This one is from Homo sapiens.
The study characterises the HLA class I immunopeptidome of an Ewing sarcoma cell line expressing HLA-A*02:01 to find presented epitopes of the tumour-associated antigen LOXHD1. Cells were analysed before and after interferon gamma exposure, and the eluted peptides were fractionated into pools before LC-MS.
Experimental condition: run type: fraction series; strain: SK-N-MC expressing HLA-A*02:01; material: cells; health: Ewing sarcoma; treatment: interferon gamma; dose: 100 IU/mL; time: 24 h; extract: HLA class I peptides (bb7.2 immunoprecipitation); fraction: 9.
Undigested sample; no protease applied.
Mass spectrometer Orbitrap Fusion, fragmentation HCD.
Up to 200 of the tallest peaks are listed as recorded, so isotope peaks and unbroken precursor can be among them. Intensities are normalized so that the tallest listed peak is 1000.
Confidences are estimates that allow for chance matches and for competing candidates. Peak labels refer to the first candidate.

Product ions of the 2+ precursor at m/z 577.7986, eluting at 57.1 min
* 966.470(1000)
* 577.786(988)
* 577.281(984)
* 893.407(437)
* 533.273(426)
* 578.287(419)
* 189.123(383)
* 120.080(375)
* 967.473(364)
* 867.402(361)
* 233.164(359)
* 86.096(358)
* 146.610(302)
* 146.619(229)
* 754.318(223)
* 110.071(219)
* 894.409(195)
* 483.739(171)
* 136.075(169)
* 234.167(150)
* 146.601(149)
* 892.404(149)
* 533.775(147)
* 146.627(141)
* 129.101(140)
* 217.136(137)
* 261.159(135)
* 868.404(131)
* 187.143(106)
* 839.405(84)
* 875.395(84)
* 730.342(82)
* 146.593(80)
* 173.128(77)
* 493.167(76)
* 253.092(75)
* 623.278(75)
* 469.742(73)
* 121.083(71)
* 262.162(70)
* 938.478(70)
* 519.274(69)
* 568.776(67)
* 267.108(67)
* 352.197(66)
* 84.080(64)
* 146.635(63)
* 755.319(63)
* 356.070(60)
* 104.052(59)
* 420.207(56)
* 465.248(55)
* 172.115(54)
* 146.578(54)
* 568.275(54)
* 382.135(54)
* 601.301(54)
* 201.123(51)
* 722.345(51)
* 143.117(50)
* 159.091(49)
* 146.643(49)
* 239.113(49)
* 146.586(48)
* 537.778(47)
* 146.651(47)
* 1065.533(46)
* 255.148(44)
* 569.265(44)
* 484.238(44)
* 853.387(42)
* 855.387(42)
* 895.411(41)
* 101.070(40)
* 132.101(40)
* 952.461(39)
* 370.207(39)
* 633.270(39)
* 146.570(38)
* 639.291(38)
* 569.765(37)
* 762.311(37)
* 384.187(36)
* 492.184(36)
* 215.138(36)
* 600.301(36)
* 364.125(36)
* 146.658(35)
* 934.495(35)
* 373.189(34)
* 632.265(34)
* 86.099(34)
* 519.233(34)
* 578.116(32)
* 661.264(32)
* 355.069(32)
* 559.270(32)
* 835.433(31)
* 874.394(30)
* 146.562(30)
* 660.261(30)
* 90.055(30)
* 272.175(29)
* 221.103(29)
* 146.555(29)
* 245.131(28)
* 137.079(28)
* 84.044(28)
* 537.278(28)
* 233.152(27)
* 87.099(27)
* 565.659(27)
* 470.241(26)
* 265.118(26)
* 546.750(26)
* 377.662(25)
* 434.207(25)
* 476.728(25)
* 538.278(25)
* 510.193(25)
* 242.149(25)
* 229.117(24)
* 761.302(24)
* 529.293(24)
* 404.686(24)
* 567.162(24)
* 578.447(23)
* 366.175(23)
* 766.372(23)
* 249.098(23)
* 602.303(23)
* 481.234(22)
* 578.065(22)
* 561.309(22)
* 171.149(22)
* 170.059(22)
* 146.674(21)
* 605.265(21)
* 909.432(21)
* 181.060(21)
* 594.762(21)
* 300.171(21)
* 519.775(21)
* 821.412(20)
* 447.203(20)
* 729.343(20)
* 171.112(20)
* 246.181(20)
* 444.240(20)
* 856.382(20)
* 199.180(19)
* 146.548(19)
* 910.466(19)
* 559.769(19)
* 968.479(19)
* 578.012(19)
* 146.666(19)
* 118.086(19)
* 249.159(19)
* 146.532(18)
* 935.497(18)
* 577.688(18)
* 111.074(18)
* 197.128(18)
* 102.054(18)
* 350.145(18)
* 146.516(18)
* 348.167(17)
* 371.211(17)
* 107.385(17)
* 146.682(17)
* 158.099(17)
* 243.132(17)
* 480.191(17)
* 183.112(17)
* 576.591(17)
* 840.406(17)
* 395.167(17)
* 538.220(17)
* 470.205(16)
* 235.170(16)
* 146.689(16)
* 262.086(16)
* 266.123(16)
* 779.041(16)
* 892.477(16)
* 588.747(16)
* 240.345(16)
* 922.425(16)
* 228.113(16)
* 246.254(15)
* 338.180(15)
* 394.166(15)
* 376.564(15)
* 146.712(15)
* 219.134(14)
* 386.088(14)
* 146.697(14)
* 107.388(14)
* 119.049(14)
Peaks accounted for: 84.04 E-H2O immonium, 86.10 L/I immonium, 87.10 L/I immonium isotope, 90.06 y1+, 101.07 Q immonium, 102.05 E immonium, 104.05 M immonium, 110.07 H immonium, 111.07 H immonium isotope, 171.11 y2-H2O+, 189.12 y2+, 217.14 a2+, 245.13 b2+, 364.13 int(EHD-H2O), 366.18 int(HDL), 373.19 b3+, 377.66 b6++, 382.14 int(EHD), 395.17 int(QEH), 434.21 b7++, 465.25 int(HDLV), 483.74 b8++, 484.24 b8++ isotope, 510.19 int(QEHD), 533.27 b9++, 533.78 b9++ isotope, 639.29 b5+, 754.32 b6+, 755.32 b6+ isotope, 839.41 a7+, 840.41 a7+ isotope, 867.40 b7+, 868.40 b7+ isotope, 910.47 y8+, 938.48 a8+, 966.47 b8+, 967.47 b8+ isotope, 968.48 b8+ 2nd isotope, 1065.53 b9+
Putative peptide: MLQEHDLVVA [98%]
Mods: none
Chemical formula: C50H83N13O16S
Monoisotopic mass: 1153.5801 Da
Cleavages seen: 7 of 9
Protein: Cytoskeleton-associated protein 2-like (CKAP2L, Q8IYA6)
Organism: Homo sapiens
Neutral mass: 1153.583 Da
Order not shown by the fragments: M1-L2, E4-H5